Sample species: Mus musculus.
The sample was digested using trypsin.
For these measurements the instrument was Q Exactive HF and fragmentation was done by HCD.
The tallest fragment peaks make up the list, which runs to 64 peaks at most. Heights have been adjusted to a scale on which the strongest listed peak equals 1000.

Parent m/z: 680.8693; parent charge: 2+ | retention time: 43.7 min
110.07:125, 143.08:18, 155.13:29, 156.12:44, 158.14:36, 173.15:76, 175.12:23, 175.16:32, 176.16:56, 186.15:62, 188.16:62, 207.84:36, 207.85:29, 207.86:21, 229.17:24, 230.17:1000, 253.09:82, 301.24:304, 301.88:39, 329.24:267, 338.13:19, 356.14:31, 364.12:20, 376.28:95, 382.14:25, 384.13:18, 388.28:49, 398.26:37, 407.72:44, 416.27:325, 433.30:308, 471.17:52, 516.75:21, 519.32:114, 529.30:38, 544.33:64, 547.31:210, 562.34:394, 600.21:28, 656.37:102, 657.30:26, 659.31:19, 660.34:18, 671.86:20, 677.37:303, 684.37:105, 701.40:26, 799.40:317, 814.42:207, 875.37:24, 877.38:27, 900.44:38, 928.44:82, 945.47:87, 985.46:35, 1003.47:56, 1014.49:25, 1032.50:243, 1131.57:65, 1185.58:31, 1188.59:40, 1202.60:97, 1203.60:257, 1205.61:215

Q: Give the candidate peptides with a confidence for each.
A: [+229.1629]-VSMHDEGK[+229.1629], secure

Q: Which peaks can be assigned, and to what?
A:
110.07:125 imm. H, 143.08:18 ?, 155.13:29 ?, 156.12:44 ?, 158.14:36 ?, 173.15:76 ?, 175.12:23 ?, 175.16:32 ?, 176.16:56 ?, 186.15:62 ?, 188.16:62 ?, 207.84:36 ?, 207.85:29 ?, 207.86:21 ?, 229.17:24 ?, 230.17:1000 intact tag, 253.09:82 internal HD, 301.24:304 a(1), 301.88:39 ?, 329.24:267 b(1), 338.13:19 internal SMH-18, 356.14:31 internal SMH, 364.12:20 internal HDE-18, 376.28:95 y(1), 382.14:25 internal HDE, 384.13:18 internal MHD, 388.28:49 a(2), 398.26:37 b(2)-18, 407.72:44 y(5)(2+), 416.27:325 b(2), 433.30:308 y(2), 471.17:52 internal SMHD, 516.75:21 y(7)(2+), 519.32:114 a(3), 529.30:38 b(3)-18, 544.33:64 y(3)-18, 547.31:210 b(3), 562.34:394 y(3), 600.21:28 ?, 656.37:102 a(4), 657.30:26 ?, 659.31:19 ?, 660.34:18 y(4)-17, 671.86:20 precursor-18(2+), 677.37:303 y(4), 684.37:105 b(4), 701.40:26 ?, 799.40:317 b(5), 814.42:207 y(5), 875.37:24 ?, 877.38:27 ?, 900.44:38 a(6), 928.44:82 b(6), 945.47:87 y(6), 985.46:35 b(7), 1003.47:56 ?, 1014.49:25 y(7)-18, 1032.50:243 y(7), 1131.57:65 ?, 1185.58:31 ?, 1188.59:40 ?, 1202.60:97 ?, 1203.60:257 ?, 1205.61:215 ?

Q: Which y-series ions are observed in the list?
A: y1, y2, y3, y4, y5, y6 and y7.

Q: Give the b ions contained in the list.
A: b1, b2, b3, b4, b5, b6 and b7.

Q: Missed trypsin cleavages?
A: No.

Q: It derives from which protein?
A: Titin (Ttn, A2ASS6), residues 13763 to 13770.